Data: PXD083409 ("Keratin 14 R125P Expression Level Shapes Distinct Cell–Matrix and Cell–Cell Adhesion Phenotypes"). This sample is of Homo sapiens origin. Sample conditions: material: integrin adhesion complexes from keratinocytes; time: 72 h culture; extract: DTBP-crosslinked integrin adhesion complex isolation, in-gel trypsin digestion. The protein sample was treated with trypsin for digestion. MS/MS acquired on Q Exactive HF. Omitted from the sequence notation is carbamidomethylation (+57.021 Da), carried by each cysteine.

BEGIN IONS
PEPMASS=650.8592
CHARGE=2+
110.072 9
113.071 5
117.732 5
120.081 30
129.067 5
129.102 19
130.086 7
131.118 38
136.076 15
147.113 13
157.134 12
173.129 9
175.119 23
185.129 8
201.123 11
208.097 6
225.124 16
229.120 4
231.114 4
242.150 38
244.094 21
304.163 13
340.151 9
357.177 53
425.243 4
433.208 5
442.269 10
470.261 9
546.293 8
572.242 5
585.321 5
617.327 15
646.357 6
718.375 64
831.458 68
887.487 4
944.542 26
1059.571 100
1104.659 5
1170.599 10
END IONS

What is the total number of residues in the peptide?
Its length is 11 residues.

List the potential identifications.
1) LQDIITALEER (secure)

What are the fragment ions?
157.13 [internal-AL-CO], 175.12 [y1], 185.13 [internal-AL], 201.12 [internal-DI-CO], 225.12 [b2-NH3], 229.12 [internal-DI], 242.15 [b2], 244.09 [internal-QD], 304.16 [y2], 340.15 [b3-NH3], 357.18 [b3], 433.21 [y3], 442.27 [a4], 470.26 [b4], 546.29 [y4], 617.33 [y5], 718.38 [y6], 831.46 [y7], 944.54 [y8], 1059.57 [y9], 1170.60 [y10-NH3]